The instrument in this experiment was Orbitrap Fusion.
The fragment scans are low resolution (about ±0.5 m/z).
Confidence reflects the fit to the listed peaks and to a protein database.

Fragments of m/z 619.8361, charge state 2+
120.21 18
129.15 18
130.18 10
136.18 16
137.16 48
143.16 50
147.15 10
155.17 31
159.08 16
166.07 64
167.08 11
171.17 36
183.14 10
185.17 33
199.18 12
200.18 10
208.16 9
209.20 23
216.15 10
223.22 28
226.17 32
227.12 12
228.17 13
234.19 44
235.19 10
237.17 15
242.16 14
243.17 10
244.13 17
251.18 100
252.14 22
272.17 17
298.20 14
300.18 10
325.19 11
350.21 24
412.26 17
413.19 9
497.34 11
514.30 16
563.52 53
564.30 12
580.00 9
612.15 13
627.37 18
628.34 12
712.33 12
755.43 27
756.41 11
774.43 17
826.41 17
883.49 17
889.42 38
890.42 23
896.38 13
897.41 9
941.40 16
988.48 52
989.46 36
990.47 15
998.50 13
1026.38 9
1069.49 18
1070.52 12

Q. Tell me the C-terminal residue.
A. It is lysine (K).

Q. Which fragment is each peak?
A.
Imm-F	120.21
y1-H2O	137.16
y1	155.17
y2-H2O	208.16
a2	223.22
y2	226.17
b2	251.18
y3	325.19
b3	350.21
y4	412.26
y10 2+	563.52
y6	627.37
y7	774.43
y8	889.42
y8 13C	890.42
b8-H2O	896.38
y9	988.48
y9 13C	989.46

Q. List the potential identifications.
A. IHVDFSQSVAK[+8.0142]
Reliability: confident, 99%

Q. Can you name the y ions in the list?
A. y1, y2, y3, y4, y6, y7, y8, y9 and y10.

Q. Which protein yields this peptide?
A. Peptidyl-prolyl cis-trans isomerase-like 4 (PPIL4, Q8WUA2), residues 311 to 321.

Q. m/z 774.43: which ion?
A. At m/z 774.43: y7, corresponding to the last 7 residues (FSQSVAK), charge 1+.

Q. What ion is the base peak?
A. At m/z 251.18 the ion is b2, which denotes the first 2 residues (IH), charge 1+.